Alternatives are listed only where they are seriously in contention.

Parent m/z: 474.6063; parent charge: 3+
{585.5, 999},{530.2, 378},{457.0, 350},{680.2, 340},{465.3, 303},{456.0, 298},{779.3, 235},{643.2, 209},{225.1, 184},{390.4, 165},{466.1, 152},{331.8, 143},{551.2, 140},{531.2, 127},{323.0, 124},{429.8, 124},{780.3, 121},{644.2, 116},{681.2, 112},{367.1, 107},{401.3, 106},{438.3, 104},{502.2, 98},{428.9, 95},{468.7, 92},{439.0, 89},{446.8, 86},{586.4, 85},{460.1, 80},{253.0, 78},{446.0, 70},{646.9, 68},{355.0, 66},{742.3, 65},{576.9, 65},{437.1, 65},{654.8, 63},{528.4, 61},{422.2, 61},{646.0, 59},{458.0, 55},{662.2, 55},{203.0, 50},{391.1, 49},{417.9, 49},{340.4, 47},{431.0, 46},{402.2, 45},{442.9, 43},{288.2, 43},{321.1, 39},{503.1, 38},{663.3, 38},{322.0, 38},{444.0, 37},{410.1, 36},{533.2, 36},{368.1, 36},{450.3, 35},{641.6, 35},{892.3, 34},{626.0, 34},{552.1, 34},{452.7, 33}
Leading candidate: [+26.0157]-LINYLVEEFKK, probability 0.85
Theoretical neutral mass: 1420.7966 Da; Cleavages seen: 7 of 10; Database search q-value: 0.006; Protein's organism: Escherichia coli; Measured neutral mass: 1420.797 Da
Fragment ions:
- 225.1: a2
- 253.0: b2
- 331.8: y5-18^2
- 367.1: b3
- 368.1: b3 isotope
- 390.4: y6^2
- 422.2: y3
- 446.8: y7^2
- 468.7: prec-18^3
- 502.2: a4
- 528.4: y8^2
- 530.2: b4
- 531.2: b4 isotope
- 533.2: y4-18
- 551.2: y4
- 552.1: y4 isotope
- 585.5: y9^2
- 643.2: b5
- 644.2: b5 isotope
- 680.2: y5
- 681.2: y5 isotope
- 742.3: b6
- 779.3: y6
- 780.3: y6 isotope

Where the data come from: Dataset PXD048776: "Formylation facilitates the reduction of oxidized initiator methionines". Origin (species): Escherichia coli. Sample details: method: C18 nanoLC, Orbitrap Fusion Lumos, positive mode, DDA CID. Proteolytic enzyme: trypsin. Fragmentation mode: CID. Fragment m/z values are accurate only to about 0.5.